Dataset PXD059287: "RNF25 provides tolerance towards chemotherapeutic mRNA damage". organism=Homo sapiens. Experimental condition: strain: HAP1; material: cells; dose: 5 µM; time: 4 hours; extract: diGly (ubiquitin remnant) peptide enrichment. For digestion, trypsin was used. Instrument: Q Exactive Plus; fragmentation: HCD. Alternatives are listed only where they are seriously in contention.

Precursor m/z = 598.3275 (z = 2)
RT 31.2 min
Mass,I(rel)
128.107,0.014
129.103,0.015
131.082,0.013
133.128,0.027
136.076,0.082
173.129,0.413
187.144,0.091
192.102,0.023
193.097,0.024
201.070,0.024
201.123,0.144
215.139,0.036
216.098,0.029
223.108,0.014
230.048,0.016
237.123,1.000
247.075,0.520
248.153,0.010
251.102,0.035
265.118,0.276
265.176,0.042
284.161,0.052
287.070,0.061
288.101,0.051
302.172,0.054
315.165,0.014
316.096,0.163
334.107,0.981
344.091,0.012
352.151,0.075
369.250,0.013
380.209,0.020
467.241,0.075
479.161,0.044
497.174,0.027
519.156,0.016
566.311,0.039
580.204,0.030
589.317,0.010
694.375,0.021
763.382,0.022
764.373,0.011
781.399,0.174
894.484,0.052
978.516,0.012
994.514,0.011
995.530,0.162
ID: TVTISQVSDNK(+4), probability 0.99
Precursor error: +0.9 ppm
Backbone bonds with an ion: 7 of 10
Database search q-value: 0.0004
From protein: SH3 domain-containing kinase-binding protein 1 (SH3KBP1, Q96B97)
Location: 536-546
Measured neutral mass: 1194.640 Da
Peak annotations:
133.128 y1-H2O
173.129 a2
201.123 b2
248.153 y2-NH3
284.161 b3-H2O
302.172 b3
315.165 int. SQV
380.209 y3
467.241 y4
566.311 y5
589.317 precursor-H2O^2
694.375 y6
763.382 y7-H2O
764.373 y7-NH3
781.399 y7
894.484 y8
978.516 y9-NH3
995.530 y9